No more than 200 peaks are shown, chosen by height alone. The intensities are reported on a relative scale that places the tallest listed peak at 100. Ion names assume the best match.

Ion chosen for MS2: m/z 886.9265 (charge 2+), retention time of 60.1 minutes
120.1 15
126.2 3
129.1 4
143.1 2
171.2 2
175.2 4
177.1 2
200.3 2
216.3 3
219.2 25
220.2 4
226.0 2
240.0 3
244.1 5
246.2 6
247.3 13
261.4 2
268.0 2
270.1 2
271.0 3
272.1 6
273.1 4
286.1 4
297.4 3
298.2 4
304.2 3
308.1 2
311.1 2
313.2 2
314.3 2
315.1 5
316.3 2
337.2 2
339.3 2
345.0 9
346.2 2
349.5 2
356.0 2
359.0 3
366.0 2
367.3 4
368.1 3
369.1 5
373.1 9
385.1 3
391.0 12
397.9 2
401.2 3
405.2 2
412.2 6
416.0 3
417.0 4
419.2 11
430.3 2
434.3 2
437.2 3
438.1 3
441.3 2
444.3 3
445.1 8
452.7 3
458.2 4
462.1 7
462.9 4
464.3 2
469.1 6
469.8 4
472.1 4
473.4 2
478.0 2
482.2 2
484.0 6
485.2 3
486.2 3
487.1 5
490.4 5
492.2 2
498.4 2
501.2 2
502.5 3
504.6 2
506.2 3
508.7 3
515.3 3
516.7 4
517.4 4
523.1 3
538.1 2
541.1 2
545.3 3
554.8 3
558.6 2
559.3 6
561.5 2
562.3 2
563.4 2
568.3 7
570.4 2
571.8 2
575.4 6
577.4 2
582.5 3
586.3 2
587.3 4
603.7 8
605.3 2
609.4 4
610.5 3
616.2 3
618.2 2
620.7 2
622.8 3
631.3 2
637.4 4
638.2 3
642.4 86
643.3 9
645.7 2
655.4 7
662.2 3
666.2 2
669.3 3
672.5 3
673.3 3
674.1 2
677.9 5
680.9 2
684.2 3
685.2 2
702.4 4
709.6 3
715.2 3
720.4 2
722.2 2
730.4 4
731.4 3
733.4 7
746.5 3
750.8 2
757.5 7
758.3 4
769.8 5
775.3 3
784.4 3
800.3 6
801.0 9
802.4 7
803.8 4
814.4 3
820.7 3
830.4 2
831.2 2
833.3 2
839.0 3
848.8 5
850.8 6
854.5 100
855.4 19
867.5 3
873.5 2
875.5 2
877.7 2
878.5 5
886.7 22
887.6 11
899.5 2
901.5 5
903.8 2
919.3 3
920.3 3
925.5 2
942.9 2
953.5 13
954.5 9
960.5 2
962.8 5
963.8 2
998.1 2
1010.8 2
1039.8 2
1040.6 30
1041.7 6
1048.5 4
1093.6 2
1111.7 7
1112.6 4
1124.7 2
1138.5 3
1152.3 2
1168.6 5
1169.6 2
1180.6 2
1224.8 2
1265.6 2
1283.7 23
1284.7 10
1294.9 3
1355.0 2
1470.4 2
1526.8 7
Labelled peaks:
175.2	y_1
219.2	a_2
246.2	y_2
247.3	b_2
304.2	b_3
401.2	b_4-H2O
419.2	b_4
490.4	b_5
545.3	y_5
577.4	a_6
587.3	b_6-H2O
605.3	b_6
642.4	y_6
643.3	y_6 isotope
733.4	b_8
757.5	y_7
802.4	b_9-H2O
854.5	y_8
855.4	y_8 isotope
901.5	b_10-H2O
953.5	y_9
954.5	y_9 isotope
1040.6	y_10
1041.7	y_10 isotope
1168.6	y_12
1169.6	y_12 isotope
1283.7	y_13
1284.7	y_13 isotope
1526.8	y_16
Proposed peptides:
1. FVGDAN(+0.98)GASVPDPEAVAR (prob. 99%)
PTMs: deamidation on N6
Error: +0.4 ppm
Bond coverage: 13 of 17
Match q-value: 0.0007
Source protein: Zinc metalloprotease (rseP, A0A1P8QV53)
Protein positions: 82-99
Measured neutral mass: 1771.838 Da
Order taken from the database: F1-V2, G7-A8, E14-V16

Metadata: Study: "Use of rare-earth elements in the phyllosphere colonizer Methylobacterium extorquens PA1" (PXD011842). Species of origin: Methylorubrum extorquens PA1. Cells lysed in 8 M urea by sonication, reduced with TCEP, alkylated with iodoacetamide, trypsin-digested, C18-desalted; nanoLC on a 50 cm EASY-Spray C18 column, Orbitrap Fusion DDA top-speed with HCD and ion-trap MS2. The sample: strain: PA1; material: bacterial cells. Protease for the digest: trypsin. Instrument: Orbitrap Fusion, HCD. Expect fragment mass errors of up to 0.5 m/z.